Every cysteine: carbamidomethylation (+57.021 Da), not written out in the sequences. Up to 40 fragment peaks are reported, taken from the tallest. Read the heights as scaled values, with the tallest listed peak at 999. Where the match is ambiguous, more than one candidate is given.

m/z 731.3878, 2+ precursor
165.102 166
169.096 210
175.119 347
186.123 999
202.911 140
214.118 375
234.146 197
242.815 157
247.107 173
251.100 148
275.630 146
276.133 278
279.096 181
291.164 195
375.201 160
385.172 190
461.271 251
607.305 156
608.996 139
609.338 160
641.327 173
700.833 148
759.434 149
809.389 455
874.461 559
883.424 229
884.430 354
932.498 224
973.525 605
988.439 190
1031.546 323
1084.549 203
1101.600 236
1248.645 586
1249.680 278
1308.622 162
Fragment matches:
  234.146 y_2+
  291.164 y_3+
  461.271 y_5+
  759.434 y_8+
  874.461 y_9+
  973.525 y_10+
  1101.600 y_11+
  1248.645 y_12+
  214.118 b_2+
  1084.549 y_11-NH3+
  186.123 a_2+
  276.133 internal FQ
  375.201 internal VFQ
Best hit: NVFQVDQGLGIGSK - secure
Modifications: none
Formula: C64H104N18O21
Calculated mass: 1460.7623 Da
Precursor error: -0.9 ppm
Matched intensity: 50%
Backbone bonds with an ion: 8 of 13
Residues whose order the peaks leave open: N1-V2, Q7-L9, G10-I11, S13-K14

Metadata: Source organism: Nicotiana benthamiana. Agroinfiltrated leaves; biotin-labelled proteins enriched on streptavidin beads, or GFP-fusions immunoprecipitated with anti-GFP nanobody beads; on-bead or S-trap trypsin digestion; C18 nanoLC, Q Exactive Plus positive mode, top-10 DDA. Conditions of this sample: material: leaf; treatment: biotin labelling; extract: streptavidin enrichment of biotinylated proteins. Proteins were subjected to digestion with trypsin. Note that fragmentation was by HCD.